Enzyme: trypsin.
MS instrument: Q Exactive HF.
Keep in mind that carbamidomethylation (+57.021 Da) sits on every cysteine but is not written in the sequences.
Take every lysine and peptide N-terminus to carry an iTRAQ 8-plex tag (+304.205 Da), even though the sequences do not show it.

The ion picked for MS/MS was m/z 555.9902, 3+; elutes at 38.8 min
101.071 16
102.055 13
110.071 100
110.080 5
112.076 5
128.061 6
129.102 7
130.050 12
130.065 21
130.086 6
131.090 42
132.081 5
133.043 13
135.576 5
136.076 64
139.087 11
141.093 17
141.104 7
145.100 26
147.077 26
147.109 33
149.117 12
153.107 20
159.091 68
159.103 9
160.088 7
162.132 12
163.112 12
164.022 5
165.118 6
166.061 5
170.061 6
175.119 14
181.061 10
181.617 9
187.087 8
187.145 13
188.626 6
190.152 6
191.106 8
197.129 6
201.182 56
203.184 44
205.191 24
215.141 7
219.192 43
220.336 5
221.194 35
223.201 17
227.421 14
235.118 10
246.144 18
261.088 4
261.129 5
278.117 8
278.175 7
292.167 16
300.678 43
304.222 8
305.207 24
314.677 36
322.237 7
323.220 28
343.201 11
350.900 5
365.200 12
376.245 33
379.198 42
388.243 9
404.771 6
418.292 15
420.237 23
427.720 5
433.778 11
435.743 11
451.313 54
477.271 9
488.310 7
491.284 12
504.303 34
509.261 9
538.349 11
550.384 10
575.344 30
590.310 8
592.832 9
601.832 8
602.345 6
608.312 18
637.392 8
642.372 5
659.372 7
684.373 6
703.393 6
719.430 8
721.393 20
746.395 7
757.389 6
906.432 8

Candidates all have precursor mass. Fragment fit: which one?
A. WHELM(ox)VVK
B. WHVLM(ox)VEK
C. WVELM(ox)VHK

WHELM(ox)VVK, option A. Ion types: b and y; matched: 8 for A, 3 for B and 2 for C.

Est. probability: 98%
Peaks accounted for: 451.313 = y1; 550.384 = y2; 491.284 = b1; 314.677 = b2^2; 757.389 = b3; 379.198 = b3^2; 435.743 = b4^2; 509.261 = b5^2; 102.055 = Imm-E; 110.071 = Imm-H; 159.091 = Imm-W